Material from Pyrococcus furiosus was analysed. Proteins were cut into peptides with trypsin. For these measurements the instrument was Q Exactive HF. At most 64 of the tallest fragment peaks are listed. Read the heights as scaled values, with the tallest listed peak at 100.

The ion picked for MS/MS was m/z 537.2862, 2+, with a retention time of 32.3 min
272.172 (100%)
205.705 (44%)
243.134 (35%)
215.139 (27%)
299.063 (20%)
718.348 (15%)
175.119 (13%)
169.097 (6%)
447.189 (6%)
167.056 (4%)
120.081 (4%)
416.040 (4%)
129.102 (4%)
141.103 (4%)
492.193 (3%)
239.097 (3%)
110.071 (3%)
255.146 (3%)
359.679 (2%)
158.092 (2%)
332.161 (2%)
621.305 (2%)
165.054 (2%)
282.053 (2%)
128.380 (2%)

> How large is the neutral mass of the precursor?
It comes to 1072.558 Da, via (m/z − 1.00728) × 2.

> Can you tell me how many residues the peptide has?
Residue count: 9.

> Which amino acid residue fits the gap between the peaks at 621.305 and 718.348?
A difference of 97.043 is observed; it matches proline (P), residue mass 97.053.

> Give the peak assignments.
175.119 is y1 +R; 272.172 is y2 +P; 621.305 is y5 +AYD; 718.348 is y6 +P; 359.679 is y6(2+); 243.134 is b2 +LE; 158.092 is y1-17; 255.146 is y2-17; 215.139 is a2; 141.103 is int(PA-28); 169.097 is int(PA); 332.161 is int(PAY); 447.189 is int(PAYD)

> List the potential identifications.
{"LELPAYDPR": 0.99}